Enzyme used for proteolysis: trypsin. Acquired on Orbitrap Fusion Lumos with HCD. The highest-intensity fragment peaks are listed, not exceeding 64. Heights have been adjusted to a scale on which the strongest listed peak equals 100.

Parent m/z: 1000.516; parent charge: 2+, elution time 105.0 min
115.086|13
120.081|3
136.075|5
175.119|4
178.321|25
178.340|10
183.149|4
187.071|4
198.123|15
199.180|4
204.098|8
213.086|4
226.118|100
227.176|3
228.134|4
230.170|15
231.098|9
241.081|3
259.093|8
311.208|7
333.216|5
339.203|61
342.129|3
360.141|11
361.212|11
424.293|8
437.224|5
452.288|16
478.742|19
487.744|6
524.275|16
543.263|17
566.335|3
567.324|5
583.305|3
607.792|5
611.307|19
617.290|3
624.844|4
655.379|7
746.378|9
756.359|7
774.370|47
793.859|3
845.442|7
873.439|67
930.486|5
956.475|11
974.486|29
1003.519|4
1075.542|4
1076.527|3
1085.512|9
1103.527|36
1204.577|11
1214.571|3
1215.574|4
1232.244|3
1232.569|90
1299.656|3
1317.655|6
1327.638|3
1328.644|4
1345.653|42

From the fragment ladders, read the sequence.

The precursor sits at m/z 1000.516 with charge 2+, so the neutral mass is 1999.017 Da.

The b-ion series, read from the N-terminus, with a start of 1.007 (one proton):
b1 361.212: +360.205 = M with the terminal +229.16
b2 524.275: +163.063 = Y
b3 611.307: +87.032 = S
b4 774.370: +163.063 = Y
b5 873.439: +99.069 = V
b6 974.486: +101.047 = T
b7 1103.527: +129.041 = E
b8 1232.569: +129.042 = E
b9 1345.653: +113.084 = L/I
Interval from the last b ion to the full peptide (MH+ less H2O): 636.36 = a gap that this step does not resolve

From these steps alone: [TMT6plex]-MYSYVTEEL[gap 636.36]. Read L as L or I.

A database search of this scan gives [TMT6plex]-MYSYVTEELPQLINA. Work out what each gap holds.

The gap of 636.36 is PQLINA, calculated 636.360.
Total: 1999.018 Da calculated, 1999.017 Da from the precursor.

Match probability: 99%
Ion assignments: 204.098 y2, 655.379 y6, 361.212 b1, 524.275 b2, 611.307 b3, 774.370 b4, 873.439 b5, 974.486 b6, 1103.527 b7, 1232.569 b8, 1345.653 b9, 187.071 y2-NH3, 756.359 b4-H2O, 956.475 b6-H2O, 1085.512 b7-H2O, 1214.571 b8-H2O, 1327.638 b9-H2O, 333.216 a1, 746.378 a4, 845.442 a5, 1075.542 a7, 1204.577 a8, 1317.655 a9, 198.123 internal PQ-CO, 199.180 internal LI-CO, 213.086 internal TE-H2O, 226.118 internal PQ, 227.176 internal LI, 228.134 internal IN, 231.098 internal TE, 241.081 internal EE-H2O, 259.093 internal EE, 339.203 internal LPQ, 342.129 internal TEE-H2O, 360.141 internal TEE, 452.288 internal LPQL, 136.075 immonium Y, 230.170 intact tag, 1215.574 b8-H2O 13C, 1328.644 b9-H2O 13C